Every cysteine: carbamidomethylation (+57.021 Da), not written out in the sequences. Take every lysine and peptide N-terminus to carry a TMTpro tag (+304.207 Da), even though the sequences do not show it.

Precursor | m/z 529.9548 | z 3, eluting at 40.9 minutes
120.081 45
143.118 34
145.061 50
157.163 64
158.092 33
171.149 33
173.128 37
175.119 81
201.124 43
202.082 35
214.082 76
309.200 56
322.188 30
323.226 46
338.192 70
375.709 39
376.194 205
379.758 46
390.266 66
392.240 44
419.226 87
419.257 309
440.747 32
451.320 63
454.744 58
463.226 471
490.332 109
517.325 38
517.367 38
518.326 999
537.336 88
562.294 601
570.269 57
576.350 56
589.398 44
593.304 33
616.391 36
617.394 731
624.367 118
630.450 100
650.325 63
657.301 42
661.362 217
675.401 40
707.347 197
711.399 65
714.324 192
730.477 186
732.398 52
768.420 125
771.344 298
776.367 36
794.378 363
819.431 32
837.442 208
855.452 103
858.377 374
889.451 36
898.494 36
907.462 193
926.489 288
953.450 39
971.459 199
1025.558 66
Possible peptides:
#1 NVVLSGGSTM(ox)FR [secure]
Theoretical neutral mass: 1586.8411 Da | Share of listed intensity explained: 55% | Backbone bonds with an ion: 10 of 11 | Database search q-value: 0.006 | From protein: Actin-related protein 3B (Actr3b, Q641P0)
Annotated peaks:
| m/z | ion |
|---|---|
| 175.12 | y1 |
| 322.19 | y2 |
| 570.27 | y4 |
| 657.30 | y5 |
| 714.32 | y6 |
| 771.34 | y7 |
| 858.38 | y8 |
| 971.46 | y9 |
| 419.26 | b1 |
| 518.33 | b2 |
| 617.39 | b3 |
| 730.48 | b4 |
| 158.09 | y1-NH3 |
| 593.30 | y5-CH4SO |
| 650.33 | y6-CH4SO |
| 707.35 | y7-CH4SO |
| 794.38 | y8-CH4SO |
| 907.46 | y9-CH4SO |
| 953.45 | y9-H2O |
| 490.33 | a2 |
| 589.40 | a3 |
| 145.06 | internal-SG |
| 173.13 | internal-LS-CO |
| 201.12 | internal-LS |
| 202.08 | internal-SGG |
| 120.08 | Imm-F |

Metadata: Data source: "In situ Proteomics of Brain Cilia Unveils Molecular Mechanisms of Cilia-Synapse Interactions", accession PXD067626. The sample material stems from Mus musculus. Sample details: extract: streptavidin-enriched biotinylated proteins; fraction: fraction 10. Protein digestion was performed with trypsin. The spectra were recorded with HCD fragmentation.